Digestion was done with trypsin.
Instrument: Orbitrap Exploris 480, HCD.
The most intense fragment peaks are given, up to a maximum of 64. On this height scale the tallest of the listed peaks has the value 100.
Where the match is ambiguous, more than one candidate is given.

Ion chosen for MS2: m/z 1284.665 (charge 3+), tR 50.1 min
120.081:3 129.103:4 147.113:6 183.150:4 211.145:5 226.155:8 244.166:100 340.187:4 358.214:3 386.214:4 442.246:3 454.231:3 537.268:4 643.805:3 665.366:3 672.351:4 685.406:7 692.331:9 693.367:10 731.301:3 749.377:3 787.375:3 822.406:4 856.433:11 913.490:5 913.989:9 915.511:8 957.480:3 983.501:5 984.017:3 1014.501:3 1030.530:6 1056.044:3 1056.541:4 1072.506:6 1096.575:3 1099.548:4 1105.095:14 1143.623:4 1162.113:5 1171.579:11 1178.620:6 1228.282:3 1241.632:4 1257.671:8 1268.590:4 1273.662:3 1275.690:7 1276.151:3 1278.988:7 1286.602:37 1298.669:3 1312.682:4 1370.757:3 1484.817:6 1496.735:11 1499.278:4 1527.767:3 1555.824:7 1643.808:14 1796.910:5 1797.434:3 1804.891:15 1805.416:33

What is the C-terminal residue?
Residue: lysine (K).

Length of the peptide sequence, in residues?
Number of residues: 35.

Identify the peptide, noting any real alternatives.
GLLGSQHYTDVDPIFPLENTVANLNIDMVGRIDPK - 99%

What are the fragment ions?
147.11 is y1, 244.17 is y2, 685.41 is y6, 915.51 is y8, 1030.53 is y9, 1143.62 is y10, 1257.67 is y11, 1370.76 is y12, 1555.82 is y14, 1105.10 is y20(2+), 1178.62 is y21(2+), 693.37 is b7, 856.43 is b8, 957.48 is b9, 1072.51 is b10, 1171.58 is b11, 1286.60 is b12, 643.81 is b12(2+), 692.33 is b13(2+), 1496.74 is b14, 1643.81 is b15, 822.41 is b15(2+), 1099.55 is b20(2+), 1241.63 is b23(2+), 1804.89 is b33(2+), 129.10 is y1-H2O, 226.16 is y2-H2O, 1096.58 is y20-NH3(2+), 1268.59 is b12-H2O, 983.50 is b18-NH3(2+), 1278.99 is prec-NH3(3+), 183.15 is internal PI-CO, 211.15 is internal PI, 340.19 is internal PLE, 358.21 is internal PIF, 454.23 is internal PLEN, 120.08 is imm. F

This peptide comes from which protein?
Peptidase M28 (Celly_3141, F0RE03, Cellulophaga lytica), residues 367 to 401.

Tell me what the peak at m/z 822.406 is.
That's b15(2+) at m/z 822.406, in other words the first 15 residues (GLLGSQHYTDVDPIF), charge 2+.